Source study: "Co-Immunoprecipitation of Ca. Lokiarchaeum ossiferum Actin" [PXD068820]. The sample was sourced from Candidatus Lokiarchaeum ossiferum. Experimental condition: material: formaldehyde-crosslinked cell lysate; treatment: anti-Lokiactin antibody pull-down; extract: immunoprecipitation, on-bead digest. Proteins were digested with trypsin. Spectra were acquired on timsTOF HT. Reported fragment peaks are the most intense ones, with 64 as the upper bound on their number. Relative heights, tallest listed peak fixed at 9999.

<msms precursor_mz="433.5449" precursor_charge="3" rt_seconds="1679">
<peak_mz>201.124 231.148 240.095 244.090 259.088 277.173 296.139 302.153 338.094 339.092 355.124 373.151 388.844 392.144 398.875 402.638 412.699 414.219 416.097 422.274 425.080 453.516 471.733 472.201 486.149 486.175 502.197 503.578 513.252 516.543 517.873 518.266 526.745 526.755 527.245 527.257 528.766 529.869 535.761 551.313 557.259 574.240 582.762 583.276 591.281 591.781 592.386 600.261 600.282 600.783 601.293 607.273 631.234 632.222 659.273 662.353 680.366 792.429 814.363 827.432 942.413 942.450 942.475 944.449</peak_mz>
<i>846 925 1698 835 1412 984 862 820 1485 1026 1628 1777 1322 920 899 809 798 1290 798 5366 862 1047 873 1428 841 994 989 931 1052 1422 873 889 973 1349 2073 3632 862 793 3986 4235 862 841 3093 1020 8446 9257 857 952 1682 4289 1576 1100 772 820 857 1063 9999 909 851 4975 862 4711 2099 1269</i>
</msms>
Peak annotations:
| m/z | ion |
|---|---|
| 680.366 | y5 |
| 591.781 | y9-NH3²⁺ |
| 591.281 | y9-H2O²⁺ |
| 422.274 | y3 |
| 827.432 | y6 |
| 942.450 | y7 |
| 551.313 | y4 |
| 535.761 | y8²⁺ |
| 527.245 | y8-NH3²⁺ |
| 600.282 | y9²⁺ |
| 472.201 | b4 |
| 526.755 | y8-H2O²⁺ |
| 414.219 | y6²⁺ |
| 662.353 | y5-H2O |
| 392.144 | DFE internal |
| 471.733 | y7²⁺ |
| 201.124 | a2 |
Putative IDs: {"VEQDFEEFKK": 0.99}
Mods: none; Theoretical neutral mass: 1297.6190 Da; Error: -4.7 ppm; Share of listed intensity explained: 52%; Protein match: Tetratricopeptide repeat protein (NEF87_004034, A0ABY6HYW2); Neutral mass: 1297.613 Da; Order taken from the database: F8-K10